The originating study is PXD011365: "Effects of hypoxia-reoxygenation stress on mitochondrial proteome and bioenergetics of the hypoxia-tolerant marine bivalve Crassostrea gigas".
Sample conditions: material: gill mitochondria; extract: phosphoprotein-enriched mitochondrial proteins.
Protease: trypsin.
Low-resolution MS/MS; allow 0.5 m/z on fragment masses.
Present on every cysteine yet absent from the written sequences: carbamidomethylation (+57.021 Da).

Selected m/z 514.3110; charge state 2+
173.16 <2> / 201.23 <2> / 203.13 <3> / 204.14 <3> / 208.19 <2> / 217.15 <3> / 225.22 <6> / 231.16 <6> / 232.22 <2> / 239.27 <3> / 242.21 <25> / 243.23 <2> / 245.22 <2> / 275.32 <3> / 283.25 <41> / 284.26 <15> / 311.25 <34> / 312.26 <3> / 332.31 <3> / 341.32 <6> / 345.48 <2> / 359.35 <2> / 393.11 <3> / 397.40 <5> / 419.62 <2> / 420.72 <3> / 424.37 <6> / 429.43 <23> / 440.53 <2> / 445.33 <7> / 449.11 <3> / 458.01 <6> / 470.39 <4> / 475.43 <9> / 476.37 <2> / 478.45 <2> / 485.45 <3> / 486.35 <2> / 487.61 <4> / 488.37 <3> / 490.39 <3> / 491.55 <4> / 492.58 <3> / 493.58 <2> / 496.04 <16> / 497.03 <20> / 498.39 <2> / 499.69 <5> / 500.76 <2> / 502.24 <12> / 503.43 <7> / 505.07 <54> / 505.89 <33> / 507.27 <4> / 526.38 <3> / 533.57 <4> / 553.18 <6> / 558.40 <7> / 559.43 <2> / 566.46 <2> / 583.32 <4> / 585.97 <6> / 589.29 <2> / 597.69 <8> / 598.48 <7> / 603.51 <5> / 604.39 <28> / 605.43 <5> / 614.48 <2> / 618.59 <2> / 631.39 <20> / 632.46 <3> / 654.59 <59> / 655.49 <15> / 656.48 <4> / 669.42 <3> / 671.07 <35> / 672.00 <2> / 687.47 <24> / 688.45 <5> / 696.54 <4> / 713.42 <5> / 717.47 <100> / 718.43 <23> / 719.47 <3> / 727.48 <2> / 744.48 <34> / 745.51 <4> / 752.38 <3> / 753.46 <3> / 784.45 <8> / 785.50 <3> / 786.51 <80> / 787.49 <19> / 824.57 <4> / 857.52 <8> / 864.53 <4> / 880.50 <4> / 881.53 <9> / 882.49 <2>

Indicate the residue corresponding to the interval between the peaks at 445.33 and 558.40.
Here the gap is 113.07, a match for leucine or isoleucine (L/I) with its residue mass of 113.08.

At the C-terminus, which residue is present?
Lysine [K].

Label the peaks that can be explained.
- 204.14: y(2)
- 332.31: y(3)
- 445.33: y(4)
- 558.40: y(5)
- 687.47: y(6)
- 786.51: y(7)
- 242.21: b(2)
- 341.32: b(3)
- 470.39: b(4)
- 583.32: b(5)
- 696.54: b(6)
- 824.57: b(7)
- 881.53: b(8)
- 669.42: y(6)-H2O
- 225.22: b(2)-NH3
- 566.46: b(5)-NH3
- 864.53: b(8)-NH3
- 505.07: precursor-H2O++
- 559.43: y(5) M+1
- 688.45: y(6) M+1
- 787.49: y(7) M+1
- 882.49: b(8) M+1

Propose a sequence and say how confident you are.
1. LQVELLQGK, 99%

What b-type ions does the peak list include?
b2, b3, b4, b5, b6, b7 and b8.

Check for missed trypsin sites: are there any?
None present.

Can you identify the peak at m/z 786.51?
m/z 786.51 is assigned as y(7), that is, the last 7 residues (VELLQGK), charge 1+.

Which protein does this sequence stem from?
Rho GTPase-activating protein 5 (CGI_10028030, K1S493), residues 1348 to 1356; number of other genes with the same peptide: 3.